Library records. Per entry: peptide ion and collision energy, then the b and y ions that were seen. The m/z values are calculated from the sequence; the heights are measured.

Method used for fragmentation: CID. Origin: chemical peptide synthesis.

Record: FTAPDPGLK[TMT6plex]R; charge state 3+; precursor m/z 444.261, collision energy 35
175.119 ... 7 = y(1) | 249.123 ... 22 = b(2) | 320.160 ... 5 = b(3) | 323.234 ... 1 = y(3)^2 | 351.745 ... 1 = y(4)^2 | 400.271 ... 85 = y(5)^2 | 417.213 ... 3 = b(4) | 457.785 ... 1 = y(6)^2
506.311 ... 97 = y(7)^2 | 532.377 ... 20 = y(2) | 541.830 ... 100 = y(8)^2 | 578.832 ... 7 = b(9)^2 | 592.353 ... 17 = y(9)^2

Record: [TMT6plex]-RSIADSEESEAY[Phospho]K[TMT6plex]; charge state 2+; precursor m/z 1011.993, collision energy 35
376.276 ... 7 = y(1) | 386.271 ... 6 = b(1) | 473.303 ... 7 = b(2) | 586.387 ... 3 = b(3) | 619.305 ... 3 = y(2) | 657.424 ... 6 = b(4) | 690.343 ... 12 = y(3) | 772.451 ... 100 = b(5)
824.359 ... 2 = b(12)^2 | 859.484 ... 2 = b(6) | 906.417 ... 16 = y(5) | 988.526 ... 14 = b(7) | 1035.460 ... 2 = y(6) | 1117.569 ... 16 = b(8) | 1204.601 ... 2 = b(9) | 1251.534 ... 80 = y(8)
1333.643 ... 12 = b(10) | 1366.561 ... 4 = y(9) | 1404.680 ... 3 = b(11) | 1437.598 ... 5 = y(10) | 1550.682 ... 3 = y(11) | 1637.714 ... 6 = y(12) | 1647.710 ... 3 = b(12)

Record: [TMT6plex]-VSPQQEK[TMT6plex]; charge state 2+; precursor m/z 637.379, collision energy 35
329.239 ... 50 = b(1) | 376.276 ... 38 = y(1) | 416.271 ... 54 = b(2) | 429.748 ... 6 = y(5)^2 | 473.264 ... 10 = y(6)^2 | 505.318 ... 22 = y(2) | 513.323 ... 2 = b(3) | 641.382 ... 3 = b(4)
761.435 ... 7 = y(4) | 769.441 ... 12 = b(5) | 858.488 ... 100 = y(5) | 898.483 ... 28 = b(6) | 945.520 ... 100 = y(6)

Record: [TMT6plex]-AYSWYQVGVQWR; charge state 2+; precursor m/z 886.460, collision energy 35
301.207 ... 34 = b(1) | 361.198 ... 7 = y(2) | 436.741 ... 24 = y(7)^2 | 464.271 ... 55 = b(2) | 489.257 ... 18 = y(3) | 551.303 ... 51 = b(3) | 588.325 ... 8 = y(4) | 611.312 ... 6 = y(9)^2
645.347 ... 76 = y(5) | 654.828 ... 1 = y(10)^2 | 736.359 ... 7 = y(11)^2 | 737.382 ... 58 = b(4) | 744.415 ... 54 = y(6) | 900.445 ... 39 = b(5) | 1028.504 ... 100 = b(6) | 1035.537 ... 93 = y(8)
1127.572 ... 72 = b(7) | 1184.594 ... 39 = b(8) | 1221.616 ... 56 = y(9) | 1283.662 ... 45 = b(9) | 1308.648 ... 97 = y(10) | 1411.721 ... 30 = b(10) | 1471.712 ... 77 = y(11) | 1597.800 ... 15 = b(11)

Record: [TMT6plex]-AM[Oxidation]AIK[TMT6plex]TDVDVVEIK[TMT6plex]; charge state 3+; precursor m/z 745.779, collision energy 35
376.276 ... 25 = y(1) | 489.360 ... 25 = y(2) | 603.352 ... 100 = b(7)^2 | 618.402 ... 25 = y(3) | 652.886 ... 8 = b(8)^2 | 710.400 ... 75 = b(9)^2 | 717.471 ... 25 = y(4) | 759.934 ... 8 = b(10)^2
802.487 ... 8 = y(10)^2 | 809.468 ... 25 = b(11)^2 | 816.539 ... 50 = y(5) | 873.989 ... 25 = b(12)^2 | 930.531 ... 17 = b(13)^2 | 931.566 ... 17 = y(6) | 1030.635 ... 67 = y(7)

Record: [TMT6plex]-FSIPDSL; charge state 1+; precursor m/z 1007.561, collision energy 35
377.239 ... 17 = b(1) | 431.214 ... 4 = y(4) | 464.271 ... 45 = b(2) | 577.355 ... 89 = b(3) | 674.407 ... 1 = b(4) | 789.434 ... 100 = b(5) | 876.466 ... 23 = b(6)

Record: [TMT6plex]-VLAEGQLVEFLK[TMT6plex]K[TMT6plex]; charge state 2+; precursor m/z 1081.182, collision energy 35
329.239 ... 24 = b(1) | 376.276 ... 21 = y(1) | 442.323 ... 43 = b(2) | 513.360 ... 37 = b(3) | 611.402 ... 3 = y(6)^2 | 642.402 ... 60 = b(4) | 667.944 ... 4 = y(7)^2 | 699.424 ... 20 = b(5)
731.974 ... 4 = y(8)^2 | 733.534 ... 59 = y(2) | 760.484 ... 32 = y(9)^2 | 825.006 ... 9 = y(10)^2 | 827.482 ... 83 = b(6) | 846.618 ... 42 = y(3) | 860.524 ... 15 = y(11)^2 | 893.548 ... 49 = b(12)^2
917.066 ... 41 = y(12)^2 | 940.567 ... 79 = b(7) | 993.686 ... 100 = y(4) | 1039.635 ... 72 = b(8) | 1122.729 ... 89 = y(5) | 1168.677 ... 53 = b(9) | 1221.797 ... 78 = y(6) | 1315.746 ... 26 = b(10)
1334.881 ... 47 = y(7) | 1428.830 ... 21 = b(11) | 1462.940 ... 13 = y(8) | 1519.961 ... 69 = y(9) | 1649.004 ... 30 = y(10) | 1720.041 ... 31 = y(11) | 1786.088 ... 20 = b(12) | 1833.125 ... 32 = y(12)

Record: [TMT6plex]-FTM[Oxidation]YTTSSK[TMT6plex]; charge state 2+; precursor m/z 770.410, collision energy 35
376.276 ... 76 = y(1) | 377.239 ... 54 = b(1) | 458.253 ... 5 = y(6)^2 | 463.308 ... 29 = y(2) | 478.286 ... 32 = b(2) | 550.340 ... 41 = y(3) | 625.322 ... 29 = b(3) | 651.387 ... 71 = y(4)
752.435 ... 100 = y(5) | 788.385 ... 27 = b(4) | 889.433 ... 16 = b(5) | 915.498 ... 57 = y(6) | 990.480 ... 14 = b(6) | 1062.534 ... 22 = y(7) | 1077.512 ... 17 = b(7) | 1163.582 ... 59 = y(8)
1164.544 ... 35 = b(8)

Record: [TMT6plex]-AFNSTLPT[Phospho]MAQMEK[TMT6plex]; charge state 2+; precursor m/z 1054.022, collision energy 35
376.276 ... 25 = y(1) | 448.276 ... 4 = b(2) | 505.318 ... 7 = y(2) | 562.319 ... 8 = b(3) | 574.258 ... 3 = y(7)^2 | 636.359 ... 6 = y(3) | 649.351 ... 7 = b(4) | 679.327 ... 1 = y(9)^2
729.850 ... 4 = y(10)^2 | 750.398 ... 24 = b(5) | 764.417 ... 10 = y(4) | 773.366 ... 7 = y(11)^2 | 830.388 ... 4 = y(12)^2 | 835.455 ... 35 = y(5) | 863.482 ... 62 = b(6) | 903.922 ... 4 = y(13)^2
960.535 ... 100 = b(7) | 966.495 ... 32 = y(6) | 1141.549 ... 1 = b(8) | 1147.509 ... 22 = y(7) | 1244.562 ... 21 = y(8) | 1272.590 ... 3 = b(9) | 1343.627 ... 4 = b(10) | 1357.646 ... 4 = y(9)
1458.693 ... 3 = y(10) | 1471.685 ... 3 = b(11) | 1545.726 ... 4 = y(11) | 1602.726 ... 1 = b(12) | 1659.768 ... 1 = y(12) | 1731.768 ... 7 = b(13)

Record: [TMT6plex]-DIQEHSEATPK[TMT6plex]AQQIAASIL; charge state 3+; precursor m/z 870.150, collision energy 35
426.724 ... 22 = b(5)^2 | 534.762 ... 11 = b(7)^2 | 570.280 ... 44 = b(8)^2 | 620.804 ... 33 = b(9)^2 | 669.330 ... 11 = b(10)^2 | 715.382 ... 22 = b(4) | 847.959 ... 22 = b(11)^2 | 852.441 ... 22 = b(5)
883.478 ... 33 = b(12)^2 | 947.507 ... 67 = b(13)^2 | 1011.536 ... 56 = b(14)^2 | 1068.516 ... 100 = b(7) | 1103.597 ... 33 = b(16)^2 | 1139.116 ... 22 = b(17)^2 | 1139.553 ... 33 = b(8) | 1182.632 ... 11 = b(18)^2
1240.601 ... 11 = b(9) | 1368.841 ... 22 = y(11)

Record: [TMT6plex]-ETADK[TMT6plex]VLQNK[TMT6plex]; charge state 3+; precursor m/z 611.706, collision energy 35
359.213 ... 10 = b(1) | 376.276 ... 19 = y(1) | 460.260 ... 5 = b(2) | 490.319 ... 16 = y(2) | 502.295 ... 19 = b(5)^2 | 531.298 ... 5 = b(3) | 551.829 ... 53 = b(6)^2 | 594.397 ... 100 = y(6)^2
618.377 ... 10 = y(3) | 646.325 ... 63 = b(4) | 651.911 ... 7 = y(7)^2 | 672.400 ... 22 = b(8)^2 | 687.429 ... 7 = y(8)^2 | 729.422 ... 18 = b(9)^2 | 731.461 ... 20 = y(4) | 737.953 ... 33 = y(9)^2
830.530 ... 29 = y(5) | 1102.651 ... 1 = b(6) | 1215.735 ... 1 = b(7)

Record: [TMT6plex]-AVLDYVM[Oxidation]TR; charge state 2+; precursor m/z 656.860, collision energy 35
400.276 ... 10 = b(2) | 628.387 ... 100 = b(4) | 685.334 ... 60 = y(5) | 890.518 ... 10 = b(6)

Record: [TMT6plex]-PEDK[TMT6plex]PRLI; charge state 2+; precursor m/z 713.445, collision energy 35
401.287 ... 1 = y(3) | 428.303 ... 51 = y(5)^2 | 456.266 ... 10 = b(2) | 464.779 ... 2 = b(4)^2 | 485.816 ... 4 = y(6)^2 | 498.340 ... 9 = y(4) | 550.337 ... 1 = y(7)^2 | 571.292 ... 97 = b(3)
591.356 ... 17 = b(6)^2 | 647.898 ... 10 = b(7)^2 | 855.598 ... 100 = y(5) | 928.550 ... 7 = b(4) | 970.625 ... 10 = y(6)